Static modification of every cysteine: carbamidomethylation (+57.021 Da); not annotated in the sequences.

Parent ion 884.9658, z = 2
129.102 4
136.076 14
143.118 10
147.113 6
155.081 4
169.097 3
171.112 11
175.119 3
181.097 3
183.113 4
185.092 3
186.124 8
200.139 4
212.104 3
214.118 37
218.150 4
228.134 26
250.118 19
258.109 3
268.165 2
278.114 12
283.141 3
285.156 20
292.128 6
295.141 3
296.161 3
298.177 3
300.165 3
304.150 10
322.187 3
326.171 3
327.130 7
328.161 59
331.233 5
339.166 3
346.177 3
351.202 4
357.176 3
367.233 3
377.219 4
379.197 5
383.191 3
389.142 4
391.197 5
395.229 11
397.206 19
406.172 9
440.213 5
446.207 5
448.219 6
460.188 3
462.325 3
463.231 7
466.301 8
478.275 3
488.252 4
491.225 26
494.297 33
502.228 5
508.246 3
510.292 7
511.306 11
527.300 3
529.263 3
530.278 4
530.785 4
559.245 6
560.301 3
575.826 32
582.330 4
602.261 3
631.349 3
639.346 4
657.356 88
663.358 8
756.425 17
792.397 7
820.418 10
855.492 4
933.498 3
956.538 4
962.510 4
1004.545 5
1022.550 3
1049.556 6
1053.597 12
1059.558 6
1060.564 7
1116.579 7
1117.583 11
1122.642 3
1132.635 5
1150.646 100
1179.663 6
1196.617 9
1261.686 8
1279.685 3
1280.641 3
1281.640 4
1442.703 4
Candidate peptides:
- (+43.01)-GINYQPPTVVPGGDLAK: firm
Molecular formula: C79H125N21O25; Calculated mass: 1767.9155 Da; Precursor mass error: +0.8 ppm; Explained intensity: 66%; Bonds covered: 13 of 16; Order not shown by the fragments: G1-I2, G12-D14
Assigned peaks: 129.102 y1-H2O, 136.076 imm. Y, 147.113 y1, 155.081 internal PG, 186.124 a2, 200.139 y2-H2O, 212.104 internal PGG, 214.118 b2, 218.150 y2, 228.134 internal IN, 250.118 internal NY-CO, 278.114 internal NY, 292.128 internal YQ, 296.161 internal PPT, 298.177 internal PTV, 300.165 a3, 327.130 internal PGGD, 328.161 b3, 331.233 y3, 357.176 internal GDLA, 391.197 internal INY, 395.229 internal PPTV, 406.172 internal NYQ, 440.213 internal PGGDL, 463.231 a4, 491.225 b4, 494.297 internal PPTVV, 527.300 y11²⁺, 560.301 y6, 575.826 y12²⁺, 602.261 b5-NH3, 631.349 y13-NH3²⁺, 639.346 y7-H2O, 657.356 y7, 756.425 y8, 855.492 y9, 956.538 y10, 1053.597 y11, 1132.635 y12-H2O, 1150.646 y12, 1261.686 y13-NH3

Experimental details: The sample was obtained from Homo sapiens. Fragmentation was done with HCD.